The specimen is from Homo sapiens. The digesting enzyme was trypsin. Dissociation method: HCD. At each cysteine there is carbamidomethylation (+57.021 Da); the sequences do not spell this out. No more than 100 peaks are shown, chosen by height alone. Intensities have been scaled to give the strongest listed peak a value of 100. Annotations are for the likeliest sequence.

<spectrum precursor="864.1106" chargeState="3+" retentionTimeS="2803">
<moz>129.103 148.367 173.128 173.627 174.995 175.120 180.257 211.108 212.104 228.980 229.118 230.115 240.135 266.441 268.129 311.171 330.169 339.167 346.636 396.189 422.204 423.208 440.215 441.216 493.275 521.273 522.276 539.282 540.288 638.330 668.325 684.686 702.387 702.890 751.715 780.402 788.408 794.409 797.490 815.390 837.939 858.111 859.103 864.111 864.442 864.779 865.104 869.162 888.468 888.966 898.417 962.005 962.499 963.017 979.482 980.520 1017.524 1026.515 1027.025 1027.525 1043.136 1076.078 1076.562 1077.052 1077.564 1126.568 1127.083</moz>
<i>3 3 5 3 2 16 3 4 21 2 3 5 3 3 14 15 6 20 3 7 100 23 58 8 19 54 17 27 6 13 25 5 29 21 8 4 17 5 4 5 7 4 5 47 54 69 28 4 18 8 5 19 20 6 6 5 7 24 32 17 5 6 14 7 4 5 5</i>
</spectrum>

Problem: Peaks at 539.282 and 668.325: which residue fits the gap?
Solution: They sit 129.043 apart, and that matches glutamate (E) (residue mass 129.043).

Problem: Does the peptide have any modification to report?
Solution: Yes, it has cyclisation to pyroglutamate on the N-terminus.

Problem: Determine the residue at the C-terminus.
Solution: Arginine (R)

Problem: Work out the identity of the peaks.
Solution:
mz,ion
175.120,y1
638.330,y10++
702.387,y11++
788.408,y13++
837.939,y14++
888.468,y15++
962.005,y16++
1026.515,y17++
1126.568,y19++
211.108,b2
268.129,b3
339.167,b4
440.215,b5
539.282,b6
668.325,b7
815.390,b8
1017.524,y17-H2O++
422.204,b5-H2O
521.273,b6-H2O
898.417,b9-H2O
240.135,a3
311.171,a4
858.111,parent-H2O+++
864.111,parent+++
212.104,int. GAT-H2O
229.118,int. VE
230.115,int. GAT
330.169,int. TVE
423.208,b5-H2O M+1
441.216,b5 M+1
522.276,b6-H2O M+1
540.288,b6 M+1
702.890,y11++ M+1
864.442,parent+++ M+1
864.779,parent+++ M+2
888.966,y15++ M+1
962.499,y16++ M+1
1027.025,y17++ M+1
1027.525,y17++ M+2

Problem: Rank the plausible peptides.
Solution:
- [Gln->pyro-Glu]-QVGATVEFTVGDKPVNNFRMIER (almost certain)

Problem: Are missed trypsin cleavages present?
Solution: 1, C-terminal to R19.

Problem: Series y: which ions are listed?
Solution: y1, y10, y11, y13, y14, y15, y16, y17 and y19.

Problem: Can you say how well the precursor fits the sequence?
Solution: The calculated value is m/z 864.1076, and the resulting error is +3.5 ppm.